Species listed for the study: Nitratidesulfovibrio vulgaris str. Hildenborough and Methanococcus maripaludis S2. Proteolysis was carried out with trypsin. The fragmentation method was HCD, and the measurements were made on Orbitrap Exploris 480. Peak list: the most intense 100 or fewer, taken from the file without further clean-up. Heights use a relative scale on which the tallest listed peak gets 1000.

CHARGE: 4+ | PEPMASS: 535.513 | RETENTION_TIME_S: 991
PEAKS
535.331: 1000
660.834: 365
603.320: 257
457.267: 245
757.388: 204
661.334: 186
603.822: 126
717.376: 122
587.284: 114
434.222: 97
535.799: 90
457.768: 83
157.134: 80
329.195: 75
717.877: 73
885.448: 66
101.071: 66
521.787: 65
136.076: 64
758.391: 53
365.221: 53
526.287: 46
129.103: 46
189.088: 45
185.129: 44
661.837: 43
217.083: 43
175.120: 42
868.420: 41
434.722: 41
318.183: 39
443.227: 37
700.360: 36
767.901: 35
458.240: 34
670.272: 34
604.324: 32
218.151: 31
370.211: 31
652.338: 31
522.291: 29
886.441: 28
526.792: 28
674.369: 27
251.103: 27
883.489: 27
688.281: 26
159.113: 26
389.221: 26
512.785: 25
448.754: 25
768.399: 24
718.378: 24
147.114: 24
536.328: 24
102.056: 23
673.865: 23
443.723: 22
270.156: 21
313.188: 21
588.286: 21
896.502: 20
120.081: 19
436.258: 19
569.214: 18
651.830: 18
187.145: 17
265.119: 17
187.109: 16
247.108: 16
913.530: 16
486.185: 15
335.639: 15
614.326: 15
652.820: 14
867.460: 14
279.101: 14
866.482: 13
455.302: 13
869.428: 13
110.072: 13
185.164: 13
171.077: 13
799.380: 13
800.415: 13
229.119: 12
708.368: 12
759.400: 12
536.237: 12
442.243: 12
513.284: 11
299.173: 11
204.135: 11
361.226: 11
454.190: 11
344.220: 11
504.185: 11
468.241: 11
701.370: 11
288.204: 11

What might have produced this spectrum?
* SEEGTTTLDYEPEEVKRR, confident, 99%

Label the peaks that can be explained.
660.834	y10^2
603.320	y9^2
457.267	y7^2
661.334	y10^2 iso1
603.822	y9^2 iso1
717.376	y11^2
457.768	y7^2 iso1
717.877	y11^2 iso1
521.787	y8^2
136.076	imm Y
189.088	a2
661.837	y10^2 iso2
217.083	b2
175.120	y1
767.901	y12^2
604.324	y9^2 iso2
522.291	y8^2 iso1
251.103	internal DY-CO
688.281	b7-H2O
512.785	y8-H2O^2
448.754	y7-NH3^2
768.399	y12^2 iso1
718.378	y11^2 iso2
102.056	imm E
896.502	y7-NH3
651.830	y10-H2O^2
913.530	y7
486.185	b5-H2O
279.101	internal DY
229.119	internal LD
708.368	y11-H2O^2
513.284	y8-H2O^2 iso1
344.220	y5^2

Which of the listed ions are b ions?
b2.

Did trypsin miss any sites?
Count: 2. Location: after K16 and R17.